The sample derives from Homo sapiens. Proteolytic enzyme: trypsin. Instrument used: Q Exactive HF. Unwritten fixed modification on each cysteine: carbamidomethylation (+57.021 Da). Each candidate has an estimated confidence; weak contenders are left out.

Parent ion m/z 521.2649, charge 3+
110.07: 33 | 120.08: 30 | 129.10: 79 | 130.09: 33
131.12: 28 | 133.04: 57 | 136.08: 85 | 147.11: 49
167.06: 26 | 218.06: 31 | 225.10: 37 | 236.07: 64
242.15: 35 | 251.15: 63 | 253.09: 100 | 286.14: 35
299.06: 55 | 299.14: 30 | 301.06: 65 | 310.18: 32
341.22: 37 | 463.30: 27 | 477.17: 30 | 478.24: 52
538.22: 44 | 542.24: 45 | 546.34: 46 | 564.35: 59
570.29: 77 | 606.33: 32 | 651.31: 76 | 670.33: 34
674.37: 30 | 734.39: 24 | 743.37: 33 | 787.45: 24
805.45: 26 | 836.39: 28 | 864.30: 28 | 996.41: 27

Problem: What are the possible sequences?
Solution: DHAVDLIQKGYM(ox)R (0.99)

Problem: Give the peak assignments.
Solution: 110.07 -> imm(H) | 136.08 -> imm(Y) | 225.10 -> a2 | 253.09 -> b2 | 286.14 -> internal AVD | 478.24 -> y4-CH4SO | 538.22 -> b5 | 542.24 -> y4 | 570.29 -> y9++ | 606.33 -> y5-CH4SO | 651.31 -> b6 | 670.33 -> y5 | 734.39 -> y6-CH4SO

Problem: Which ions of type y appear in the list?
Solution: y4, y5 and y9.